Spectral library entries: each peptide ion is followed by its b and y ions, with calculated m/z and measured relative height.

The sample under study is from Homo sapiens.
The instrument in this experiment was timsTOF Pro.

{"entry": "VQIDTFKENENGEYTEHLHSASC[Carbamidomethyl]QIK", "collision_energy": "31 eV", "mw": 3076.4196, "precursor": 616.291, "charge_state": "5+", "MZ": [228.134, 260.197, 341.218, 481.253, 522.269, 548.286, 590.798, 635.318, 655.320, 705.843, 706.355, 787.375, 793.387, 851.896, 880.407, 930.446, 937.429, 1001.950, 1043.530, 1204.584], "height": [83, 47, 80, 36, 80, 31, 100, 44, 40, 54, 55, 74, 42, 62, 34, 31, 52, 50, 37, 26], "label": ["b(2)+", "y(2)+", "b(3)+", "b(8)++", "y(9)++", "y(4)+", "y(10)++", "y(5)+", "y(11)++", "y(12)++", "y(6)+", "y(13)++", "y(7)+", "y(14)++", "y(15)++", "y(8)+", "y(16)++", "y(17)++", "y(9)+", "b(10)+"]}

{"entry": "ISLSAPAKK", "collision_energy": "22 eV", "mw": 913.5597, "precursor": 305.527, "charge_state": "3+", "MZ": [275.208, 346.245, 443.298, 514.335, 601.367], "height": [100, 92, 86, 74, 45], "label": ["y(2)+", "y(3)+", "y(4)+", "y(5)+", "y(6)+"]}

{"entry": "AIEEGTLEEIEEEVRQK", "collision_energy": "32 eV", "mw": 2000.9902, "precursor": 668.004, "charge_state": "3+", "MZ": [216.140, 314.171, 431.272, 500.235, 515.780, 530.341, 580.301, 644.823, 659.383, 701.365, 780.399, 788.426, 844.921, 909.442, 917.469, 1030.553, 1159.595, 1288.638], "height": [37, 34, 21, 24, 53, 35, 38, 54, 44, 49, 58, 28, 100, 75, 23, 13, 45, 44], "label": ["y(3)++", "b(3)+", "y(3)+", "b(5)+", "y(8)++", "y(4)+", "y(9)++", "y(10)++", "y(5)+", "y(11)++", "y(13)++", "y(6)+", "y(14)++", "y(15)++", "y(7)+", "y(8)+", "y(9)+", "y(10)+"]}

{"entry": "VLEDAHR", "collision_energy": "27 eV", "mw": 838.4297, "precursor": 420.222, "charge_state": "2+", "MZ": [312.178, 383.215, 498.242, 627.284, 665.325, 740.369], "height": [10, 14, 7, 100, 15, 14], "label": ["y(2)+", "y(3)+", "y(4)+", "y(5)+", "b(6)+", "y(6)+"]}